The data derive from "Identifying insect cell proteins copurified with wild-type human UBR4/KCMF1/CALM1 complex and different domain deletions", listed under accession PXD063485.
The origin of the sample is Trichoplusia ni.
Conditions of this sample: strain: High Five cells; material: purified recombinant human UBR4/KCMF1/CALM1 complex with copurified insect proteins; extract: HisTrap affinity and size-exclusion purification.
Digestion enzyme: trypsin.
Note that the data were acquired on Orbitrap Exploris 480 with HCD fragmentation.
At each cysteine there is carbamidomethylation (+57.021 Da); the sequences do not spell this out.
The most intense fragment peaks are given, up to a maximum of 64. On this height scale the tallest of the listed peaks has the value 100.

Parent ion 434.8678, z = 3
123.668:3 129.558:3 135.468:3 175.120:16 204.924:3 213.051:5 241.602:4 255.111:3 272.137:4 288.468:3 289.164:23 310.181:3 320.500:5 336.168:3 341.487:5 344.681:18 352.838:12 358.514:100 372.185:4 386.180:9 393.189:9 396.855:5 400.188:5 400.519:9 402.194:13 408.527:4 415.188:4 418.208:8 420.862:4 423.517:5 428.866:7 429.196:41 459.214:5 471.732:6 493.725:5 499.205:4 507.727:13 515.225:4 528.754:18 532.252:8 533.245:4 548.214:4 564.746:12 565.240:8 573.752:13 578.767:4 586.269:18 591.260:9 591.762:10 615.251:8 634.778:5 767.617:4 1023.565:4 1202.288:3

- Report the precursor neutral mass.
  Neutral mass = 3 × (m/z − 1.00728) = 1301.582 Da.

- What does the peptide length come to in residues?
  10 amino acid residues.

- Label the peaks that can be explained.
    175.120 y1
  289.164 y2
  418.208 y3
  532.252 y4
  344.681 y5^2+
  402.194 y6^2+
  320.500 y7^3+
  358.514 y8^3+
  396.855 y9^3+
  615.251 b5
  386.180 b6^2+
  507.727 b8^2+
  564.746 b9^2+
  272.137 y2-NH3
  515.225 y4-NH3
  336.168 y5-NH3^2+
  393.189 y6-H2O^2+
  471.732 y7-NH3^2+
  528.754 y8-NH3^2+
  586.269 y9-NH3^2+
  213.051 b2-NH3
  499.205 b8-NH3^2+
  428.866 precursor-H2O^3+
  429.196 precursor-NH3^3+

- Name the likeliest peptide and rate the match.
  NDNRDRNENR, 98%